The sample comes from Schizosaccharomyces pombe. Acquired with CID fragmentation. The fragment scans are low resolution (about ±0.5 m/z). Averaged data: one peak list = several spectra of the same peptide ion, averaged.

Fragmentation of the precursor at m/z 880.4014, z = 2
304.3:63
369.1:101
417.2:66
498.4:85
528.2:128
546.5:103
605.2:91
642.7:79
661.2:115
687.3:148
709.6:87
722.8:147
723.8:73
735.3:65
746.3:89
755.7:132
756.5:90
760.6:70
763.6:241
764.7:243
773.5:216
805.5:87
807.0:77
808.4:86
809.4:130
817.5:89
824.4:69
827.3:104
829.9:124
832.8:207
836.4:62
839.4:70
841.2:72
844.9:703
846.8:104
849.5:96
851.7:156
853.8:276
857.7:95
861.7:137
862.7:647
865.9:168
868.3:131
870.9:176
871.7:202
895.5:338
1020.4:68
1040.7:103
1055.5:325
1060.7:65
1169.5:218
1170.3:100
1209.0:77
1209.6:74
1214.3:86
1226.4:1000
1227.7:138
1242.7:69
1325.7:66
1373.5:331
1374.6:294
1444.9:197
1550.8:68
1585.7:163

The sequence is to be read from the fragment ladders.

Precursor: m/z 880.4014; charge: 2+; neutral mass: 1758.788 Da.

The y series goes from the C-terminus, and its starting value is water plus a proton (19.018):
y2 304.3: +285.3 = a gap that fits E + R, or V + W (order open)
y3 417.2: +112.9 = L/I
y4 546.5: +129.3 = E
y5 661.2: +114.7 = D
y6 808.4: +147.2 = F
y7 895.5: +87.1 = S
y(n) 1055.5: +160.0 = a gap that fits C + G (order open)
y(n) 1169.5: +114.0 = N
y(n) 1226.4: +56.9 = G
y(n) 1373.5: +147.1 = F
Step from the final y ion to the whole peptide (MH+): 386.3 = a gap that this step does not resolve

Here is the b series, read from the N-terminus and starting from a proton (1.007):
b(n) 1214.3: +1213.3 = a gap that this step does not resolve
b(n) 1585.7: +371.4 = a gap that this step does not resolve
Remaining mass between the last b ion and MH+ - H2O: 156.1 = R

Between the cleavages of b 1585.7 and y 304.3, by the precursor mass: 129.2 = E

That gives [386.3]FGN[160.0]SFDELER; these steps do not settle the rest. Each L may be isoleucine.

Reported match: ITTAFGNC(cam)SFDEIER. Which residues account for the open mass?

386.3: ITTA, 386.217 by calculation
160.0: C(cam), 160.031 by calculation
The whole peptide comes to 1758.788 Da, against 1758.788 measured.

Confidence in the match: 99%
Ion assignments: 304.3 is y2, 369.1 is b4-18, 417.2 is y3, 528.2 is y8(2+) or y4-18, 546.5 is y4, 661.2 is y5, 687.3 is b7-18 or y11(2+), 722.8 is y12(2+), 773.5 is y13(2+), 808.4 is y6, 871.7 is precursor-18(2+), 895.5 is y7, 1055.5 is y8, 1169.5 is y9, 1170.3 is y9 iso1, 1209.6 is y10-17, 1214.3 is b11, 1226.4 is y10, 1325.7 is b12-18, 1373.5 is y11, 1374.6 is y11 iso1, 1585.7 is b14